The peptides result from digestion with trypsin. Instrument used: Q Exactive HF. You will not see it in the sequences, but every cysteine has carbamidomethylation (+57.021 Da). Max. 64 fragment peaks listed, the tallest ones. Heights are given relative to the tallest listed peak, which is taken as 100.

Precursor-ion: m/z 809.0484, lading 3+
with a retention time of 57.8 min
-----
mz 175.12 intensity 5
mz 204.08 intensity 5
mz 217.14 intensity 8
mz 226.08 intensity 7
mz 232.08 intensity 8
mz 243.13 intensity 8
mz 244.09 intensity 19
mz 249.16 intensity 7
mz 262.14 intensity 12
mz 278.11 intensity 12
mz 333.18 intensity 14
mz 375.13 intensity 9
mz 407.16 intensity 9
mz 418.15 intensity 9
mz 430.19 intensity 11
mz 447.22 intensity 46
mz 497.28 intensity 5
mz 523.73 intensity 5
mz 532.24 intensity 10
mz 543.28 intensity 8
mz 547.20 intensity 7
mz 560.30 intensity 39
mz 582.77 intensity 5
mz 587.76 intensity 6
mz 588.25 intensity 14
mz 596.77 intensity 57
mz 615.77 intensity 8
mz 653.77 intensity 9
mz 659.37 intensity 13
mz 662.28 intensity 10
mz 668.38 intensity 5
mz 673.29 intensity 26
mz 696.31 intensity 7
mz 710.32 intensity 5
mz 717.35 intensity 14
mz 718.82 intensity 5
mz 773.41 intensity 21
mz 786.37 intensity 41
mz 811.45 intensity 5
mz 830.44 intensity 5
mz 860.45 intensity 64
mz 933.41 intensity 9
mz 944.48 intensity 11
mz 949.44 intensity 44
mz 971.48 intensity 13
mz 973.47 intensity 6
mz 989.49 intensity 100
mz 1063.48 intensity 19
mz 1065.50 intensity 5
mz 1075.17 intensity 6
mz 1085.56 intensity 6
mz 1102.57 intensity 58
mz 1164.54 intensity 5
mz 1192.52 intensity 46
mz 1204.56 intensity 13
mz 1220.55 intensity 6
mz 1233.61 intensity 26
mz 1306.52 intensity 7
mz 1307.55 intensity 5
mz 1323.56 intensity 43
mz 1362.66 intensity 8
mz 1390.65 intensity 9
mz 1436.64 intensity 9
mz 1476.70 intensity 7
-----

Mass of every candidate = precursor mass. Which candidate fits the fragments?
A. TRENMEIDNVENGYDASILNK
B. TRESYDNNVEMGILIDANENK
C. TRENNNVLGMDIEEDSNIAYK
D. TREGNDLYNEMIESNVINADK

Selected: D, TREGNDLYNEMIESNVINADK.

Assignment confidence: 0.99
Fragment matches: y2 262.14; y3 333.18; y4 447.22; y5 560.30; y6 659.37; y7 773.41; y8 860.45; y9 989.49; y10 1102.57; y11 1233.61; y12 1362.66; y13 1476.70; b6 673.29; b7 786.37; b8 949.44; b9 1063.48; b9 2+ 532.24; b10 1192.52; b10 2+ 596.77; b11 1323.56; b11 2+ 662.28; b12 1436.64; b12 2+ 718.82; b16 2+ 933.41; y4-NH3 430.19; y5-NH3 543.28; y9-H2O 971.48; b9-NH3 2+ 523.73; b10-H2O 2+ 587.76; b10-NH3 2+ 588.25; b11-NH3 2+ 653.77; internal-NE-H2O 226.08; internal-IE 243.13; internal-NE 244.09; internal-YN 278.11; internal-NEM 375.13; internal-YNE 407.16